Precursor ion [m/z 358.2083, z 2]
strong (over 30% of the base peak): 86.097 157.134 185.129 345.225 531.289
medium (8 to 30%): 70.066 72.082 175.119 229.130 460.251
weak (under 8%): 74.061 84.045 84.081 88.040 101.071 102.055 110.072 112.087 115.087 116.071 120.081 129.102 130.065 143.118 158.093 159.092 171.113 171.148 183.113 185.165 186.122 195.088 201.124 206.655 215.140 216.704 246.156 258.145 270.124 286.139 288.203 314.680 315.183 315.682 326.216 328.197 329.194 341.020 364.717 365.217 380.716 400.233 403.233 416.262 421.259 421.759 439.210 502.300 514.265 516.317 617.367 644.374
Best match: ALADVAR [0.99]
Mods: none; Formula: C30H54N10O10; Calculated mass: 714.4024 Da; Precursor error: -0.5 ppm; Protein match: Ribonuclease 3 (rnc, Q0RDN0)
Peak assignments:
immonium V: 72.08
immonium L/I: 86.10
immonium D: 88.04
immonium R-NH3: 112.09
int. VA-CO: 143.12
a2: 157.13
y1-NH3: 158.09
int. VA: 171.11
y1: 175.12
b2: 185.13
y2-NH3: 229.13
y2: 246.16
int. ADV: 286.14
y3-NH3: 328.20
y3: 345.23
y4: 460.25
y5-NH3: 514.27
y5: 531.29
y6: 644.37

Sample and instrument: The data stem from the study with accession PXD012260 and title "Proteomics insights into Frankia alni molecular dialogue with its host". The specimen is from Frankia alni ACN14a. Recorded for this sample: strain: ACN14a. Cleavage enzyme: trypsin. The instrument was Q Exactive.